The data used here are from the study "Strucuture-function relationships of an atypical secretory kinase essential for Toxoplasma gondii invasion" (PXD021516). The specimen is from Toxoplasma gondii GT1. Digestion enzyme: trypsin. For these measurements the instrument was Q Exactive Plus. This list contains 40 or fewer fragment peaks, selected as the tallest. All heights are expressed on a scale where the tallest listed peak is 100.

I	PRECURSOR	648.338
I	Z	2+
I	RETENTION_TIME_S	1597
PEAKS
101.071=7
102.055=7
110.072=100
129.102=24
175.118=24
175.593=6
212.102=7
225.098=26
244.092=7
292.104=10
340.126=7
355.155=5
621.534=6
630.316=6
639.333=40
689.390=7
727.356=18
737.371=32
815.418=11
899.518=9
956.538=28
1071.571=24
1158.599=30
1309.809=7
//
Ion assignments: 110.07 (immonium H) | 639.33 (precursor-H2O 2+) | 956.54 (y9) | 225.10 (b2) | 1071.57 (y10) | 175.12 (y1) | 101.07 (immonium Q) | 340.13 (b3) | 102.06 (immonium E)
Matches:
  SHDLLEAGAQVR - 0.90
Molecular formula: C54H90N18O19; Calculated mass: 1294.6630 Da; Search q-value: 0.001; Residues the ladder does not order: S1-H2, L4-V11